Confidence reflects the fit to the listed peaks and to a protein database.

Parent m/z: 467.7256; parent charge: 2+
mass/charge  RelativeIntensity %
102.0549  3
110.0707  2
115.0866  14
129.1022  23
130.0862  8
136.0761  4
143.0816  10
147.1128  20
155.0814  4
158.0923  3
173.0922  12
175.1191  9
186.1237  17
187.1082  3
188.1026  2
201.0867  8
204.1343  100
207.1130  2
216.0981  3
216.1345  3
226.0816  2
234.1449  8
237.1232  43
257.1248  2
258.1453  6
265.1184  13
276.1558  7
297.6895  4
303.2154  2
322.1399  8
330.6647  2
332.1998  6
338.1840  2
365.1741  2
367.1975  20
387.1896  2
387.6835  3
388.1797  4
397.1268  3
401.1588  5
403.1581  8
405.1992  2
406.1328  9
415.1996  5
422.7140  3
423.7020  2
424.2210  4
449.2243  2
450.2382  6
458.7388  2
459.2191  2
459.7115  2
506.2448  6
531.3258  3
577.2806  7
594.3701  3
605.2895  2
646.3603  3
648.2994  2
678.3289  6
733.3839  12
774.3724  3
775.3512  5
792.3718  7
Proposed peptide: AANTATEEK (probable)
PTMs: none
Formula: C37H63N11O17
Calculated monoisotopic mass: 933.4403 Da
Cleavages seen: 7 of 8
Species: Homo sapiens
Order not shown by the fragments: none
Assignments: {"imm E": 102.0549, "a2": 115.0866, "y1-H2O": 129.1022, "y1-NH3": 130.0862, "b2": 143.0816, "y1": 147.1128, "b3": 257.1248, "y2-H2O": 258.1453, "y2": 276.1558, "y6-H2O++": 330.6647, "y3-H2O": 387.1896, "y7-H2O++": 387.6835, "y7-NH3++": 388.1797, "y3": 405.1992, "prec-NH3++": 459.2191, "y4": 506.2448, "y5": 577.2806, "y6": 678.3289, "y7-NH3": 775.3512, "y7": 792.3718}

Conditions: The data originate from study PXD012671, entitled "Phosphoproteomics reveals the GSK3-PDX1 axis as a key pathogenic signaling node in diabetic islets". The study's record names Homo sapiens and Mus musculus. Experimental condition: material: pancreatic islets. Cleaved with trypsin. Peptides were fragmented with HCD and the spectra were recorded on Q Exactive.